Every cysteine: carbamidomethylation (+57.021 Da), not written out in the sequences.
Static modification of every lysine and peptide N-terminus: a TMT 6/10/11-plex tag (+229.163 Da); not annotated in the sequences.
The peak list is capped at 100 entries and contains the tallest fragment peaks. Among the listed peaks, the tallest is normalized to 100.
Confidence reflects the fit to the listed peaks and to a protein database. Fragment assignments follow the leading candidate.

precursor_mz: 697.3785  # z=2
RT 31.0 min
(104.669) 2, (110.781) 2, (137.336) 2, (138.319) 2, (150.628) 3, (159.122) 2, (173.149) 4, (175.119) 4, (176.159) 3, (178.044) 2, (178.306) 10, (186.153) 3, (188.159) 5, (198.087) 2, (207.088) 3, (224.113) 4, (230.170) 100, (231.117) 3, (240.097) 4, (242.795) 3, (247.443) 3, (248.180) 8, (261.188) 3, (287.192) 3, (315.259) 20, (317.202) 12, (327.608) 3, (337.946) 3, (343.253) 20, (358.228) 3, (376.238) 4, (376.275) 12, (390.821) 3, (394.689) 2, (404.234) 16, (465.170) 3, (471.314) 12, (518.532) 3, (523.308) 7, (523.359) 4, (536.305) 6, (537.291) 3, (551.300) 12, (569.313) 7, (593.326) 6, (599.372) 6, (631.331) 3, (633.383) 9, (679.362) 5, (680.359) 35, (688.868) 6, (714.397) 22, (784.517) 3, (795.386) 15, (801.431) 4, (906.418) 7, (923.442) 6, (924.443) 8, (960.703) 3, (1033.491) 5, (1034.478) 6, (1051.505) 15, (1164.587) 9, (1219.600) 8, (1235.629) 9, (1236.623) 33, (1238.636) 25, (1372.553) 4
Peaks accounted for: 230.170 [intact tag], 315.259 [a1], 343.253 [b1], 376.275 [y1], 471.314 [b2], 536.305 [y2], 593.326 [y3], 599.372 [b3], 680.359 [y4], 688.868 [precursor-17(2+)], 714.397 [b4], 795.386 [y5], 801.431 [b5], 906.418 [y6-17], 923.442 [y6], 1033.491 [y7-18], 1034.478 [y7-17], 1051.505 [y7]
Proposed peptide: IQQDSGCK (prob. 99%)
Modifications: only the fixed ones
Cleavages seen: 7 of 7
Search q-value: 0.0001
Neutral mass: 1392.742 Da
Residues whose order the peaks leave open: none

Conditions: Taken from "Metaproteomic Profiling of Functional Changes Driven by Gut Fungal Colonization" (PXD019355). The sample was sourced from Mus musculus. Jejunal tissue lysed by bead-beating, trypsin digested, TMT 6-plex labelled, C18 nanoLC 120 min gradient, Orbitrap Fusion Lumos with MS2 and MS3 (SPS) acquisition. Sample conditions: material: jejunal tissue. Peptides were produced with trypsin as the protease. The measurements used Orbitrap Fusion Lumos as the mass spectrometer and HCD for fragmentation.